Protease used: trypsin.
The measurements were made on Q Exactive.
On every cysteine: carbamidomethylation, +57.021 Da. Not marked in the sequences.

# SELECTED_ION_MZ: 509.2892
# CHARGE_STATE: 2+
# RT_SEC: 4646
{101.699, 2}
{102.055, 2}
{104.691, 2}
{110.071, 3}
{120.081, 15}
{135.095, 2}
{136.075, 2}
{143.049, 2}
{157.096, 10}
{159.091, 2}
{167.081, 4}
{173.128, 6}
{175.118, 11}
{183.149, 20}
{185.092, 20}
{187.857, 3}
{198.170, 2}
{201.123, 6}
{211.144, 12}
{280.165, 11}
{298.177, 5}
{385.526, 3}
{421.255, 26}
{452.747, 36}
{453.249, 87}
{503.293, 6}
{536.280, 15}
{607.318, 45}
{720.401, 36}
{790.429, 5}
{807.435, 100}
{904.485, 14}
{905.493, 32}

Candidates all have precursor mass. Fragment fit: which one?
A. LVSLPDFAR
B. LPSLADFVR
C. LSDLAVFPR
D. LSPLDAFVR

B; LPSLADFVR. b and y ions matched to peaks: 3 for A, 10 for B, 4 for C and 8 for D.

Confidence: 0.99
Explained peaks:
120.081 F immonium
157.096 internal PS-CO
167.081 internal PS-H2O
173.128 internal SL-CO
175.118 y(1)
183.149 a(2)
185.092 internal PS
201.123 internal SL
211.144 b(2)
280.165 b(3)-H2O
298.177 b(3)
421.255 y(3)
452.747 y(8) 2+
536.280 y(4)
607.318 y(5)
720.401 y(6)
807.435 y(7)
904.485 y(8)